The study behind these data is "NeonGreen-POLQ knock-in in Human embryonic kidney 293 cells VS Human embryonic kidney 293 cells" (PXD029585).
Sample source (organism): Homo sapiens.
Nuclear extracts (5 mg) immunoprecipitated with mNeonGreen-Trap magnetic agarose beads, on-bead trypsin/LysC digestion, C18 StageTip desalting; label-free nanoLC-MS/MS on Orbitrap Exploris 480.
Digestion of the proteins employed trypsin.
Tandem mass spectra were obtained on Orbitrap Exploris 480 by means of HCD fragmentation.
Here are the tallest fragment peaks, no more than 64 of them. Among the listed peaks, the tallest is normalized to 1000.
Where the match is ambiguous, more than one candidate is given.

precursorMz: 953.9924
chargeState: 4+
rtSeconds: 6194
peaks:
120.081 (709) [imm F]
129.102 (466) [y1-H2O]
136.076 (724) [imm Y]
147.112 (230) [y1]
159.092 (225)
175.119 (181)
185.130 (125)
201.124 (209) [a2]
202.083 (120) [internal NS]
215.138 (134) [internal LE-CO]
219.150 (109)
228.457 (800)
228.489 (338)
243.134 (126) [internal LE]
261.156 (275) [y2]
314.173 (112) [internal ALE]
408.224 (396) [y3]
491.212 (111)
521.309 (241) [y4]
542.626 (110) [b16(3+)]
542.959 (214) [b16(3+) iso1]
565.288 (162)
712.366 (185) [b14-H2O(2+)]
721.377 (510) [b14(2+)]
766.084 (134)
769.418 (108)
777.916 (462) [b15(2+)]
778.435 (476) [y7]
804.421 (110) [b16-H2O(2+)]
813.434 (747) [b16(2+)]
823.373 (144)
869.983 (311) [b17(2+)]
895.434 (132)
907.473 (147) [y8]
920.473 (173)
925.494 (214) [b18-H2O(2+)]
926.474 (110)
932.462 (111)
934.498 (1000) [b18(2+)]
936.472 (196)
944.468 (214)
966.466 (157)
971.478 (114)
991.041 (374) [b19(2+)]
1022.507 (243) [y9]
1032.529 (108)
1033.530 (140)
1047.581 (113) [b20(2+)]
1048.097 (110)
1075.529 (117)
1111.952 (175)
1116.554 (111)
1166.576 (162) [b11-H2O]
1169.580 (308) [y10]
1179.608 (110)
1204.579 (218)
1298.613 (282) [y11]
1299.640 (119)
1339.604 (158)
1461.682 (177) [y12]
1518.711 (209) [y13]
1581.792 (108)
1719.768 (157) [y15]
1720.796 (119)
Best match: EVGRKPPTFGDASVIALELLNSGYEFDEGSIIFNK, probability 99%
Mods: none; Formula: C173H266N42O55; Error: +2.5 ppm; Explained intensity: 66%; Bond coverage: 18 of 34; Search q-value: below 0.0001; Protein match: ATP synthase F(1) complex subunit gamma, mitochondrial (ATP5F1C, P36542); Position in protein: 155-189; Organism: Homo sapiens; Stretches of unproven order: E1-V14, N21-S22, G29-I31